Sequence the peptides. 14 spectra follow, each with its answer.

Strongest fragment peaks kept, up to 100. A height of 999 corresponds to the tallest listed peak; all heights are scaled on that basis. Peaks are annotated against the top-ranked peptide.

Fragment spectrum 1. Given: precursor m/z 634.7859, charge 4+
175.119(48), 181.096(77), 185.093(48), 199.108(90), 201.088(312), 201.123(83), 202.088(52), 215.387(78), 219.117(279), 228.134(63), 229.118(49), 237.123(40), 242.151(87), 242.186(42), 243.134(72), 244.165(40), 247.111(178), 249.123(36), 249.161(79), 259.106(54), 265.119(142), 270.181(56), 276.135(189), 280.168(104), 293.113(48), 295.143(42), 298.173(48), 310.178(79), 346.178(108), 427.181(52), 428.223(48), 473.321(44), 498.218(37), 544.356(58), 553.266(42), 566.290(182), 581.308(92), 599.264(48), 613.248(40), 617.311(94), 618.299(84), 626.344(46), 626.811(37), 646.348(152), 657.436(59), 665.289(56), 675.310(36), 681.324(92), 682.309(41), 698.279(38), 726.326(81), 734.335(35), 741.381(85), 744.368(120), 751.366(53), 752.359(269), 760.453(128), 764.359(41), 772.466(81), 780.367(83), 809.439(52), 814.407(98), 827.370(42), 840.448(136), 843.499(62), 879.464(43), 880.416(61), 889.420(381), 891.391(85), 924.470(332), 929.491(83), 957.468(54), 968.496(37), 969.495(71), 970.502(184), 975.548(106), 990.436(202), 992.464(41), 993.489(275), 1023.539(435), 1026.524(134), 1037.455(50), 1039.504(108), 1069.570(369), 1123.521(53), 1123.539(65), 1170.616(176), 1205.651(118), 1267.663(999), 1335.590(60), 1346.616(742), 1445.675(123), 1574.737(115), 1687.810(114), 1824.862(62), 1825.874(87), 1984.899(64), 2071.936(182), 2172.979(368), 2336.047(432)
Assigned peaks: 1346.616 (y12); 2336.047 (y20); 889.420 (y8); 2172.979 (y19); 201.088 (b2); 752.359 (y7); 2071.936 (y18); 566.290 (y5); 1445.675 (y13); 1574.737 (y14); 1687.810 (y15); 681.324 (y6); 1825.874 (y16 isotope); 310.178 (y2); 1984.899 (y17); 1824.862 (y16); 665.289 (y12-NH3(2+))
ID: AEYTSC(+57.02)HLEVPSC(+57.02)LHADAGQYK
Estimated confidence: 0.99

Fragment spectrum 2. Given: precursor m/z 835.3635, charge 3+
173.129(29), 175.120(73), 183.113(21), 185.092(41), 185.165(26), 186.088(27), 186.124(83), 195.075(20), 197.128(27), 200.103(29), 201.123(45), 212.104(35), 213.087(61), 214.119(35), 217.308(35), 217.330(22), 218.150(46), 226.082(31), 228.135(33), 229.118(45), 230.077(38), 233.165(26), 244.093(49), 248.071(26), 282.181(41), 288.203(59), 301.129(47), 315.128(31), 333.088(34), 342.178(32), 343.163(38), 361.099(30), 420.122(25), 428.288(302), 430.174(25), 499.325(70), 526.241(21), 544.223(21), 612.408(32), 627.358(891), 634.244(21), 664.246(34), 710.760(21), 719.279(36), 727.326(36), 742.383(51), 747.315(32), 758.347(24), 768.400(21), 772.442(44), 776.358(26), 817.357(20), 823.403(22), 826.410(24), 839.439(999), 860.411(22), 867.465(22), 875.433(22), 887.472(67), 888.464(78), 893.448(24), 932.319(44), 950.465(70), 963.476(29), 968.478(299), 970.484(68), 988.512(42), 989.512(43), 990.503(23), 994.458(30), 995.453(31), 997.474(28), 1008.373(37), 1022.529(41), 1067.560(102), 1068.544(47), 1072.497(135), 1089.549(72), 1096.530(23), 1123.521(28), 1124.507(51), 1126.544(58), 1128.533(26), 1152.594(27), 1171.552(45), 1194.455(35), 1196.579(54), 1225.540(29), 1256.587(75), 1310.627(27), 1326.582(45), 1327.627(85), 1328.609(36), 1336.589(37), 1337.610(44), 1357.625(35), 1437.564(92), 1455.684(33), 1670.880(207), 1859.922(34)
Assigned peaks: 839.439 (y7); 627.358 (y5); 968.478 (y8); 1067.560 (y9); 1437.564 (b12); 175.120 (y1); 950.465 (y8-H2O); 213.087 (internal PD); 288.203 (y2); 1196.579 (y10); 742.383 (y6); 244.093 (internal EN); 301.129 (internal NW); 201.123 (internal DL-CO); 229.118 (internal DL); 185.092 (internal PD-CO); 343.163 (internal NEV); 1008.373 (b9); 212.104 (internal PN); 1194.455 (b10); 664.246 (b6); 333.088 (internal C(+57.02)GD); 226.082 (internal EN-H2O); 361.099 (b3-H2O); 1310.627 (y11); 248.071 (internal SC(+57.02)); 430.174 (internal ENW)
ID: MSC(+57.02)GDLTENWNEVEPDPNQLR
Estimated confidence: 0.99

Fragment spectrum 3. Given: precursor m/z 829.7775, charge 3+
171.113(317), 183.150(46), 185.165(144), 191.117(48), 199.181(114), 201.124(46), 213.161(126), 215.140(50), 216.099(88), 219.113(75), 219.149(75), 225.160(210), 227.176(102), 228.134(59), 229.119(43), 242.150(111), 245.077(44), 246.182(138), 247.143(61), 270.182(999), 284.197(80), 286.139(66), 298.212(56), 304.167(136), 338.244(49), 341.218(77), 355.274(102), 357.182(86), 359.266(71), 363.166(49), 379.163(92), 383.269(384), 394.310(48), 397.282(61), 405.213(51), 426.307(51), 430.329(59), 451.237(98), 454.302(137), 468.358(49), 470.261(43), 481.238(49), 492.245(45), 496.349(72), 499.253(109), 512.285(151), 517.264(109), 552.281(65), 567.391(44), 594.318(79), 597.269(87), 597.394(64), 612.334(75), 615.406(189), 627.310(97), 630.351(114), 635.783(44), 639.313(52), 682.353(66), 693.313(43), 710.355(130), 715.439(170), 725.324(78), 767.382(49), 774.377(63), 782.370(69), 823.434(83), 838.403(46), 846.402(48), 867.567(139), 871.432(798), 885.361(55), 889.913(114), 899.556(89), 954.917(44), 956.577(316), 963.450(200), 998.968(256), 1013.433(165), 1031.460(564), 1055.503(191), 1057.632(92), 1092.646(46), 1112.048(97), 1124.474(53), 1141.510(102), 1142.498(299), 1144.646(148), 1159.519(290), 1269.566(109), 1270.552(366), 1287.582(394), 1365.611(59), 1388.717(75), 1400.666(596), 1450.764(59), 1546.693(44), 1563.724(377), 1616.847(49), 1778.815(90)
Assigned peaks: 956.577 (y9); 715.439 (y6); 1144.646 (y11); 246.182 (y2); 630.351 (b7); 517.264 (b6); 499.253 (b6-H2O); 1057.632 (y10); 899.556 (y8); 357.182 (b4-H2O); 612.334 (b7-H2O); 1388.717 (y13); 359.266 (y3); 286.139 (b3-H2O); 1616.847 (y15)
ID: TTTAAAIIQVEDESTGAIENIIVK
Estimated confidence: 0.90

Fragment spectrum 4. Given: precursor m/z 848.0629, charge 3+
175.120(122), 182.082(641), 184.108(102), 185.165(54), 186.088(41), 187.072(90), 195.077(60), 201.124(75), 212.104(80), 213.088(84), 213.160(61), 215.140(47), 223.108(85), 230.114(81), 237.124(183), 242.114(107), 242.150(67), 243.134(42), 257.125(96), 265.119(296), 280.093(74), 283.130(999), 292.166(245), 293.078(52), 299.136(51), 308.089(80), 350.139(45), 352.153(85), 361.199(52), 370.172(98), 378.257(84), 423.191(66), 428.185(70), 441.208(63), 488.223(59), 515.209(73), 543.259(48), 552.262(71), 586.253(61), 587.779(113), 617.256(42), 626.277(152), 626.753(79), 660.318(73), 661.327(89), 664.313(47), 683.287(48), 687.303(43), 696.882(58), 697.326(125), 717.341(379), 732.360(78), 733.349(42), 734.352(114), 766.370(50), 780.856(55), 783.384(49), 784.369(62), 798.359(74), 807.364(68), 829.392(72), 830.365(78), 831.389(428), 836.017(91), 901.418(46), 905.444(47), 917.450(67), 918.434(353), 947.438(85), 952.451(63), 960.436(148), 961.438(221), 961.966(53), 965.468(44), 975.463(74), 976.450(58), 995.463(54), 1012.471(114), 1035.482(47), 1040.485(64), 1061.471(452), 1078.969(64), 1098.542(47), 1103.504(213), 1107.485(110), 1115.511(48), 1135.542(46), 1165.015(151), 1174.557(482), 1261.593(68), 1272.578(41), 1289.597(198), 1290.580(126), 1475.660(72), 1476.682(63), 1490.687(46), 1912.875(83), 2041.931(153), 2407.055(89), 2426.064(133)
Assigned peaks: 283.130 (y2); 182.082 (y1); 1174.557 (b12); 918.434 (b9); 265.119 (y2-H2O); 961.438 (b19-NH3(2+)); 1103.504 (b11); 587.779 (b12(2+)); 242.114 (internal PSG); 370.172 (internal PSGQ); 257.125 (internal GQA); 187.072 (b2); 947.438 (y8-H2O); 352.153 (internal SYT); 830.365 (b8-NH3); 975.463 (b10); 515.209 (y4-H2O); 829.392 (b8-H2O); 552.262 (b11(2+)); 428.185 (y3-H2O); 1261.593 (b13); 423.191 (internal TASY); 1040.485 (b21-NH3(2+)); 441.208 (internal PSGQA); 586.253 (y5-H2O); 488.223 (b10(2+)); 780.856 (b16-NH3(2+)); 543.259 (b11-H2O(2+)); 901.418 (b9-NH3); 1490.687 (b15); 350.139 (b3); 965.468 (y8); 687.303 (y6-H2O)
ID: GEYKPSGQAGQASTQSLFTASYTY
Estimated confidence: 0.90

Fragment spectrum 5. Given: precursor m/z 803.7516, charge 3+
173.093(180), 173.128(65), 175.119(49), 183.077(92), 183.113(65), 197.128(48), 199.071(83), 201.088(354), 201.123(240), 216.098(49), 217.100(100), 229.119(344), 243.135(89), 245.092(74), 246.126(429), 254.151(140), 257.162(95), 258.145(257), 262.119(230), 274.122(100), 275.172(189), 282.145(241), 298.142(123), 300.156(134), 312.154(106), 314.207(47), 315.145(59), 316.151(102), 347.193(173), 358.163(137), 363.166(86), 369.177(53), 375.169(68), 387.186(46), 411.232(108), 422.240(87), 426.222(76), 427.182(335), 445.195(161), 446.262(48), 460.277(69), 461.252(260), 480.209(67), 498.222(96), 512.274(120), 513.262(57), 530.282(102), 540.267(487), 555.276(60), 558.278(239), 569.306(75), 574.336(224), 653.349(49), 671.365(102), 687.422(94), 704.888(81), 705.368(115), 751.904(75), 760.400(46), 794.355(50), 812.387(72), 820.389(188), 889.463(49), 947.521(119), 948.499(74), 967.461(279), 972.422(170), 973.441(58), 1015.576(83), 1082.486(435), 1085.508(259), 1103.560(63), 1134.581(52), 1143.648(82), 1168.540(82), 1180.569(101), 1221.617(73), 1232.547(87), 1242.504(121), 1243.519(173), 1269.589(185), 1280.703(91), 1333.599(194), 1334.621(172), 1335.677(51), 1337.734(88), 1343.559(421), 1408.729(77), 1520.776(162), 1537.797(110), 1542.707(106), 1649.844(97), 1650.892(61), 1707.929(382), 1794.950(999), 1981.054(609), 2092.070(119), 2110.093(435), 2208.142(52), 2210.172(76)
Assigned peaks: 1794.950 (y16); 1981.054 (y18); 2110.093 (y19); 1707.929 (y15); 201.088 (b2); 461.252 (y3); 258.145 (y2-NH3); 282.145 (b3-H2O); 574.336 (y4); 275.172 (y2); 173.093 (a2); 1520.776 (y13-NH3); 300.156 (b3); 298.142 (internal VES-H2O); 947.521 (y17(2+)); 2092.070 (y19-H2O); 1537.797 (y13); 316.151 (internal VES); 498.222 (b5-H2O); 257.162 (y2-H2O); 687.422 (y5); 183.077 (b2-H2O); 1280.703 (y10); 1337.734 (y11); 1143.648 (y9); 704.888 (y12(2+)); 812.387 (b16(2+)); 1650.892 (y14); 889.463 (y16-NH3(2+)); 314.207 (internal TVI); 760.400 (y13-H2O(2+)); 387.186 (internal AVES)
ID: EAVESVSGLEAGHQQTVILWQK
Estimated confidence: 0.99

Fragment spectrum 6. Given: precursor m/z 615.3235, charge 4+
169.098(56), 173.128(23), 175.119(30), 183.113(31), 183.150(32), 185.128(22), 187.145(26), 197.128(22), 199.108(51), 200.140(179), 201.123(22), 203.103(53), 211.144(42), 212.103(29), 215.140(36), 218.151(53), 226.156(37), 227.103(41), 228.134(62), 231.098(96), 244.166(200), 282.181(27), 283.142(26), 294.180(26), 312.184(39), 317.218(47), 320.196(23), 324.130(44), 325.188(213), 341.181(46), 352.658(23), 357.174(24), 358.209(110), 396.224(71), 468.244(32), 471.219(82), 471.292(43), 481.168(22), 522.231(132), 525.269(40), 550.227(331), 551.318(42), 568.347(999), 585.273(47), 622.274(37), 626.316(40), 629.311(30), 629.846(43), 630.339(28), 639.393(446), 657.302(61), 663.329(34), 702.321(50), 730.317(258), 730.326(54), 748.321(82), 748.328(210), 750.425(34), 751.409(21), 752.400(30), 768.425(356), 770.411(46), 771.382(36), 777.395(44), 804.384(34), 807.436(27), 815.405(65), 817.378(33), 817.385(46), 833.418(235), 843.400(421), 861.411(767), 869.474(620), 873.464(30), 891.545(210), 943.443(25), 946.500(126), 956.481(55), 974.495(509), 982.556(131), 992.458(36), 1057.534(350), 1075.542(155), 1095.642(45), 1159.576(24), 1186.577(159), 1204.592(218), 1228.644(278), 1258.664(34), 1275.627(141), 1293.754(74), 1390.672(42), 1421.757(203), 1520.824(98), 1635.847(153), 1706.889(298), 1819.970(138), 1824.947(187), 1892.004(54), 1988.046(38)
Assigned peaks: 1706.889 (y15); 891.545 (y8); 1421.757 (y12); 200.140 (a2); 1635.847 (y14); 1819.970 (y16); 1520.824 (y13); 471.219 (b4); 228.134 (b2); 218.151 (y2); 317.218 (y3); 629.846 (y11(2+)); 1988.046 (y18); 622.274 (b6-NH3); 771.382 (b21(3+)); 752.400 (b7); 357.174 (b3); 201.123 (y2-NH3)
ID: NIENPAIADVYTEHPHQVIVAK
Estimated confidence: 0.99

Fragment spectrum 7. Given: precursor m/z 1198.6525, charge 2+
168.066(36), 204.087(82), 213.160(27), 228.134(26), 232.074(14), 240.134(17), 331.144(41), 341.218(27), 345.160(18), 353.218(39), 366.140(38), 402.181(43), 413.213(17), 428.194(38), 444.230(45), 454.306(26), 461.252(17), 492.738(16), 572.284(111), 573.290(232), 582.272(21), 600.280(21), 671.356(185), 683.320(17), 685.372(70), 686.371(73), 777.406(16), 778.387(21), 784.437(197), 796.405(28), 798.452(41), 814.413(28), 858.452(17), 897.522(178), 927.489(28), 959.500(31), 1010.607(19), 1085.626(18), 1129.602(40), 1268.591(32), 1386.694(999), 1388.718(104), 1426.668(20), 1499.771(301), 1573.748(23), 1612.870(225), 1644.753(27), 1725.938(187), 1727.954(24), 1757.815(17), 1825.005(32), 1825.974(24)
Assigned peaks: 1386.694 (y13); 1499.771 (y14); 573.290 (y5); 1612.870 (y15); 784.437 (b7); 1725.938 (y16); 671.356 (b6); 897.522 (b8); 572.284 (b5); 686.371 (y6); 444.230 (b4); 402.181 (internal C(+57.02)LQ); 331.144 (b3); 1129.602 (y11); 428.194 (internal IPC(+57.02)G); 1825.005 (y17); 959.500 (y9); 341.218 (internal LQV); 213.160 (internal VI); 228.134 (internal QV); 600.280 (internal PC(+57.02)GITA); 1010.607 (b9); 345.160 (internal AC(+57.02)L); 858.452 (y8); 232.074 (internal AC(+57.02))
ID: VAC(+57.02)LQVIIIPC(+57.02)GITATLPEAEK
Estimated confidence: 0.99

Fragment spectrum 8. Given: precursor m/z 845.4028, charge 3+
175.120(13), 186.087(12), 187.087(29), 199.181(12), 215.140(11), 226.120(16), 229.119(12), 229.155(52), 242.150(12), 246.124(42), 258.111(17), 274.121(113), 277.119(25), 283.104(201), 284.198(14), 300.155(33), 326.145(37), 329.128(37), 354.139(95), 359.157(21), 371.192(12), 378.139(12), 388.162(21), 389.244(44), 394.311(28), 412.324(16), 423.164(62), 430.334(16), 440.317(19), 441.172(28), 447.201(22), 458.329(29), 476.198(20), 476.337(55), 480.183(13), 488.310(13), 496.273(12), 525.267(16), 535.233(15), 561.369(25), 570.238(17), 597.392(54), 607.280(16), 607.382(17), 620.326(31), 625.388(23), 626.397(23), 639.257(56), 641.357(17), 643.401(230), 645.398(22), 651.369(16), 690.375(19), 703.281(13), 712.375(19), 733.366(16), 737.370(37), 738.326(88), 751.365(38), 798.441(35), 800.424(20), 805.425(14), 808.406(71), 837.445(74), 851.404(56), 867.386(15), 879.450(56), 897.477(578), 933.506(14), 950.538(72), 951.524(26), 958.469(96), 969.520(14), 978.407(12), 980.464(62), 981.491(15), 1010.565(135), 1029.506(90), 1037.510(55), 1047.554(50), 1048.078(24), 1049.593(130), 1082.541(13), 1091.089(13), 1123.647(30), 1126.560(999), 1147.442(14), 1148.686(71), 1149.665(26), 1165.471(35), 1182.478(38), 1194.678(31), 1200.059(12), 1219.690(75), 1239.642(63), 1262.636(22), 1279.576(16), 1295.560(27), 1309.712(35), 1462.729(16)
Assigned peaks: 1126.560 (y9); 274.121 (b2); 958.469 (y7); 1029.506 (y8); 738.326 (internal PAC(+57.02)FYV); 1239.642 (y10); 639.257 (internal PAC(+57.02)FY); 389.244 (y3); 246.124 (a2); 1182.478 (b10); 329.128 (internal PAC(+57.02)); 798.441 (y6); 1165.471 (b10-NH3); 300.155 (internal EGI); 620.326 (y10(2+)); 1295.560 (b11); 447.201 (internal NFGQ); 388.162 (b3); 476.198 (internal PAC(+57.02)F); 570.238 (internal C(+57.02)FYV); 651.369 (y5); 867.386 (b7); 535.233 (b4); 284.198 (internal GIL); 703.281 (b6-NH3); 488.310 (y4); 978.407 (b8-H2O)
ID: SWNFGQFEEGILPAC(+57.02)FYVLEK
Estimated confidence: 0.99

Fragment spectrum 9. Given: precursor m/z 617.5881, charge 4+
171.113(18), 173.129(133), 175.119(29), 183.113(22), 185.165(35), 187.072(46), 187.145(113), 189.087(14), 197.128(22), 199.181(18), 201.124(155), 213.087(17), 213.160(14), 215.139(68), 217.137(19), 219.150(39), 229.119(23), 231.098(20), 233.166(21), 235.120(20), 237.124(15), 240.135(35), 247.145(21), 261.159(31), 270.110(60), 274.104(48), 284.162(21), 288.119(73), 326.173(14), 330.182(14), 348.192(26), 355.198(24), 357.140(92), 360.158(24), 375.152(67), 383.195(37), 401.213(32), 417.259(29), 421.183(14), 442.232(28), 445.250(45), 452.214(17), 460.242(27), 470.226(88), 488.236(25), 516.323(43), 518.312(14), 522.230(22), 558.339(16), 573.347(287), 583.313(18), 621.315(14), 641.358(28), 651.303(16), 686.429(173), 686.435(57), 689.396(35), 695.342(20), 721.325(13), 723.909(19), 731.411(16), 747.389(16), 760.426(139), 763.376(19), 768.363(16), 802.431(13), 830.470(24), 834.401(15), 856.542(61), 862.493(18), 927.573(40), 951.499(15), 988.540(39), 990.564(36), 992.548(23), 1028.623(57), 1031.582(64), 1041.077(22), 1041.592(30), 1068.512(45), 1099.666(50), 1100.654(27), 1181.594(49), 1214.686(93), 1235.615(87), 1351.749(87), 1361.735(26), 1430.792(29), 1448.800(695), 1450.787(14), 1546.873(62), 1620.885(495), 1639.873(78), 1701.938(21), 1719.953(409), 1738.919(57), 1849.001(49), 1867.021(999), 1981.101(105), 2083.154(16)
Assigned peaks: 1867.021 (y18); 1448.800 (y14); 1620.885 (y16); 1719.953 (y17); 573.347 (y5); 686.429 (y6); 201.124 (b2); 760.426 (y15(2+)); 173.129 (a2); 187.145 (internal TI-CO); 1214.686 (y12); 470.226 (b5-H2O); 1351.749 (y13); 288.119 (internal GET); 215.139 (internal TI); 375.152 (internal SGET); 856.542 (y8); 270.110 (internal GET-H2O); 1028.623 (y10); 1099.666 (y11); 1849.001 (y18-H2O); 274.104 (internal SGE); 187.072 (internal GE); 516.323 (y4); 927.573 (y9); 219.150 (internal FV-CO); 990.564 (y19(2+)); 240.135 (b3-H2O); 261.159 (internal IF); 417.259 (y3); 1430.792 (y14-H2O); 460.242 (a5); 348.192 (internal FVT); 488.236 (b5); 197.128 (internal TI-H2O); 1041.077 (y20(2+)); 522.230 (internal PHDAT); 183.113 (b2-H2O); 233.166 (internal IF-CO); 247.145 (internal FV); 1701.938 (y17-H2O); 235.120 (internal PH); 231.098 (internal ET); 583.313 (b6-H2O); 171.113 (internal GI); 213.087 (internal ET-H2O); 330.182 (internal FVT-H2O); 421.183 (internal APHD); 802.431 (y16-NH3(2+))
ID: ISGETIFVTAPHDATAGIIGVNRK
Estimated confidence: 0.99

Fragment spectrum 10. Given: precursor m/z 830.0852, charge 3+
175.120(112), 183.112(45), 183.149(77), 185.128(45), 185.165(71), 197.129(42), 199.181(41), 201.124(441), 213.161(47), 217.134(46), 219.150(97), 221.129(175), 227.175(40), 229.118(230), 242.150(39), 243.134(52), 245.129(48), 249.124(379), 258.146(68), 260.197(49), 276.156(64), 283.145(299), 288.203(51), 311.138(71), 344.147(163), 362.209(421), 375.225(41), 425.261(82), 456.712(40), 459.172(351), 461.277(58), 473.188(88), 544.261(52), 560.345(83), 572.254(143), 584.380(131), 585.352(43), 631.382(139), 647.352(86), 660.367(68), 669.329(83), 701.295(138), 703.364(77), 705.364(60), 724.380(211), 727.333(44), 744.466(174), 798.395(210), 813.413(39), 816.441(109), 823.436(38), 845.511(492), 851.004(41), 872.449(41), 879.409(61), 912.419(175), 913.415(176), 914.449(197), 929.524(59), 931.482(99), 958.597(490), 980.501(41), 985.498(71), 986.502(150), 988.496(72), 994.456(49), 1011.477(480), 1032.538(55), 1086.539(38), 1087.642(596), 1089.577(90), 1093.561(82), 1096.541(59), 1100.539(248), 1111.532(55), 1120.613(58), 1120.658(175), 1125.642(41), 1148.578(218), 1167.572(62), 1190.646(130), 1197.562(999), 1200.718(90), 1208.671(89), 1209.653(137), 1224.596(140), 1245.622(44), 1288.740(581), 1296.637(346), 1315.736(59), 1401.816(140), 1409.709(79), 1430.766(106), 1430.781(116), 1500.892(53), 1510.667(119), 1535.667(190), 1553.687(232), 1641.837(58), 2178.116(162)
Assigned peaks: 1288.740 (y13); 283.145 (a2); 1120.658 (y11); 2178.116 (y21); 1401.816 (y14); 584.380 (y6); 1089.577 (y21(2+)); 311.138 (b2); 1500.892 (y15); 851.004 (y17(2+))
ID: YFDSDC(+57.02)SLVLPAPPARDPALGVK
Estimated confidence: 0.90

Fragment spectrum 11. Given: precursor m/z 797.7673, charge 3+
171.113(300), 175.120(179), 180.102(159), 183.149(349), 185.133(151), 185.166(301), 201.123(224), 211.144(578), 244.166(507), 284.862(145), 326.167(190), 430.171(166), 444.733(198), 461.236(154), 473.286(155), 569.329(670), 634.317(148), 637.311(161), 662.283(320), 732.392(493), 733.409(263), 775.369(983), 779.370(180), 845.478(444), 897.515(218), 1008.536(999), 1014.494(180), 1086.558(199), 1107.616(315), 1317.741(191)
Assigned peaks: 1008.536 (y8); 775.369 (b7); 569.329 (y5); 211.144 (internal PL); 244.166 (y2); 732.392 (y6); 845.478 (y7); 183.149 (internal PL-CO); 662.283 (b6); 1107.616 (y9); 1317.741 (y11)
ID: IM(+15.99)DATNILVSPLVYLYPDIPK
Estimated confidence: 0.90

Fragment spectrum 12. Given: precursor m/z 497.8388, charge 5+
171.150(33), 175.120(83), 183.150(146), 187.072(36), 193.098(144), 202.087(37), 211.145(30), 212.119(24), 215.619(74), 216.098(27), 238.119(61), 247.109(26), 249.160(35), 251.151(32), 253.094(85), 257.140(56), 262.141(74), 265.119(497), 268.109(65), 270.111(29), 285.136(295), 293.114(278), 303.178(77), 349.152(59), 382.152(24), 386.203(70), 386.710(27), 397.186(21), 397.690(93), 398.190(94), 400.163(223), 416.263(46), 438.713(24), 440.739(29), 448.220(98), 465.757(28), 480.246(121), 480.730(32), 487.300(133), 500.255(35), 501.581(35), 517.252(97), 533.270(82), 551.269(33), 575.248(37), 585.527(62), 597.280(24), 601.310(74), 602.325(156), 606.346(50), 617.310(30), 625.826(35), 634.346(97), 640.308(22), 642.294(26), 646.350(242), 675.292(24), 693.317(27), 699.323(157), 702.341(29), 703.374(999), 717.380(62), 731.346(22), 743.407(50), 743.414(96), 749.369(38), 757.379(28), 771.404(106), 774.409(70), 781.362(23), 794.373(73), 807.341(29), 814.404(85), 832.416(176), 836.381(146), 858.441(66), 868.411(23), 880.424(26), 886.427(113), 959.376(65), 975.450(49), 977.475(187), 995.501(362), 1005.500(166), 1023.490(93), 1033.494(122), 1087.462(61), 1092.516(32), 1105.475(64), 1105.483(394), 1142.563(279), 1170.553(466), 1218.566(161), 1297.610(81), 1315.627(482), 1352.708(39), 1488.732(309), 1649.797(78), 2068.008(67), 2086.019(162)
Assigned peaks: 1315.627 (y12); 1170.553 (b10); 1105.483 (y10); 285.136 (b2); 1142.563 (a10); 400.163 (b3); 1005.500 (a9); 2086.019 (y19); 1218.566 (y11); 699.323 (y6); 836.381 (y7); 1033.494 (b9); 480.246 (internal PLGPD); 448.220 (y3); 517.252 (b9(2+)); 1297.610 (y12-H2O); 1649.797 (b15); 262.141 (y2); 2068.008 (y19-H2O); 257.140 (a2); 1092.516 (y20-NH3(2+)); 617.310 (internal PLGPDH); 270.111 (internal GPD); 216.098 (y3-NH3(2+)); 693.317 (b5); 642.294 (y5); 382.152 (b3-H2O)
ID: FHDHRPGSVHPLGPDHGGHWDK
Estimated confidence: 0.99

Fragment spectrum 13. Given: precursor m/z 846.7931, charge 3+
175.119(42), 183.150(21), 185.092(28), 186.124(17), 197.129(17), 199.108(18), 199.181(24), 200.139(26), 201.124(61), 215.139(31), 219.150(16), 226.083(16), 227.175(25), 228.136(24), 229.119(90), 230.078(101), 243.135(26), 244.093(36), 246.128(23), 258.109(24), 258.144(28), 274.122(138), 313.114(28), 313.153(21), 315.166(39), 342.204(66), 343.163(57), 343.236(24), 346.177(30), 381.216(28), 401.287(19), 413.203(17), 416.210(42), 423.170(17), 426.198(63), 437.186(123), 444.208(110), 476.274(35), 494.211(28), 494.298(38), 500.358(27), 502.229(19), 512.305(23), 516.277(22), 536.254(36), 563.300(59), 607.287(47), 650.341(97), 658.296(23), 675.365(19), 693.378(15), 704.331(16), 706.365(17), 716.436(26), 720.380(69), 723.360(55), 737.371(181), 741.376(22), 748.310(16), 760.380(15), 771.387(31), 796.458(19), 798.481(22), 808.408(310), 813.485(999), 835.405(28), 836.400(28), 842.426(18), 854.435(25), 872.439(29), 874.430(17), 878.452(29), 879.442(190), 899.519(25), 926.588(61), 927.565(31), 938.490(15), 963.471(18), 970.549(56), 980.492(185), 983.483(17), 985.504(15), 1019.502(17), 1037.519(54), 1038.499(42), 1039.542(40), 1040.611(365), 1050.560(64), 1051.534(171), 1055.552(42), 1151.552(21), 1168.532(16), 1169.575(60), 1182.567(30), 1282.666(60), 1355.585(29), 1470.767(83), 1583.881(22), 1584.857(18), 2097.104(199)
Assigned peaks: 813.485 (y7); 1040.611 (y9); 444.208 (b5); 230.078 (b3); 1470.767 (y13); 342.204 (internal EVI); 426.198 (b5-H2O); 343.163 (b4); 723.360 (b8-H2O); 175.119 (y1); 315.166 (a4); 500.358 (y4); 716.436 (y6); 228.136 (internal GGL); 512.305 (y9-NH3(2+)); 1583.881 (y14); 741.376 (b8); 796.458 (y7-NH3); 401.287 (y3); 842.426 (b9); 413.203 (internal PSEV)
ID: DGGLTPSITILGC(+57.02)NVNIPSEVIIR
Estimated confidence: 0.99

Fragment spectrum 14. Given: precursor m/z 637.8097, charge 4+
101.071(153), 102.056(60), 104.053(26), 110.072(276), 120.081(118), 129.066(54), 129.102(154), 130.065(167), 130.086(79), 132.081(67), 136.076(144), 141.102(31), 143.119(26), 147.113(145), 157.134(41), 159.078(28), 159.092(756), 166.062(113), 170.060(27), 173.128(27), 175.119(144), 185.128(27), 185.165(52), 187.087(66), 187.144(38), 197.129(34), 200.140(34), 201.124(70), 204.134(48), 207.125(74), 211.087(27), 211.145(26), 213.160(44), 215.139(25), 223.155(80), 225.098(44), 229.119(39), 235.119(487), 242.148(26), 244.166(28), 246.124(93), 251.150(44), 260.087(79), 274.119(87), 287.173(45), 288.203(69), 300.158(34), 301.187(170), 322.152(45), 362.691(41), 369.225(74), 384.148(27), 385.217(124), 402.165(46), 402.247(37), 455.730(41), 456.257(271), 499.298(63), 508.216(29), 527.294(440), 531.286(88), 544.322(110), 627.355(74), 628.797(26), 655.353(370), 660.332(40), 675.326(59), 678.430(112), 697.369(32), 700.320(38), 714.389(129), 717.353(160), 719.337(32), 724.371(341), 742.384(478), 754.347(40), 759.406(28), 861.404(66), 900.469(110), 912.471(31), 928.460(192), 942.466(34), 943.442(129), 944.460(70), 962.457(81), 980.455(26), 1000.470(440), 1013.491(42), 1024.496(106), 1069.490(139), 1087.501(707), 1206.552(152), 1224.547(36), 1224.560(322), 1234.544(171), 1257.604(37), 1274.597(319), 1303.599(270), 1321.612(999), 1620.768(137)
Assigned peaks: 1321.612 (y12); 159.092 (W immonium); 1087.501 (y10); 235.119 (internal PH); 742.384 (b7); 1000.470 (y9); 527.294 (b5); 655.353 (b6); 724.371 (b7-H2O); 1224.560 (y11); 110.072 (H immonium); 456.257 (b4); 1303.599 (y12-H2O); 928.460 (b8); 717.353 (y6); 101.071 (Q immonium); 1206.552 (y11-H2O); 175.119 (y1); 1069.490 (y10-H2O); 1620.768 (y15); 714.389 (a7); 943.442 (y8); 385.217 (b3); 900.469 (a8); 246.124 (internal SW-CO); 531.286 (y4); 274.119 (internal SW); 207.125 (internal PH-CO); 627.355 (a6); 201.124 (internal ID-CO); 288.203 (y2); 499.298 (a5); 102.056 (E immonium); 322.152 (y5-NH3(2+)); 225.098 (internal HS); 455.730 (b8-H2O(2+)); 157.134 (internal LA-CO); 362.691 (b7-H2O(2+)); 660.332 (y5); 754.347 (y14(2+)); 229.119 (internal ID); 700.320 (y6-NH3); 402.247 (y3); 300.158 (internal IDA); 185.128 (internal LA)
ID: RIDAAQSWLADPHSGPEGEENIR
Estimated confidence: 0.99

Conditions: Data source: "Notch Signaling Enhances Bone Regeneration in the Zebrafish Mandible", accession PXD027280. Organism of origin: Danio rerio. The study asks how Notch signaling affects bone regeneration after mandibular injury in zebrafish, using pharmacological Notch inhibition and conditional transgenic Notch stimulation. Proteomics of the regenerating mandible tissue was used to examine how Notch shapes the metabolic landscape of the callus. Enzyme used for proteolysis: trypsin. Instrument of acquisition: Q Exactive HF. Fragment m/z values are singly charged equivalents where a charge could be assigned, and as recorded otherwise.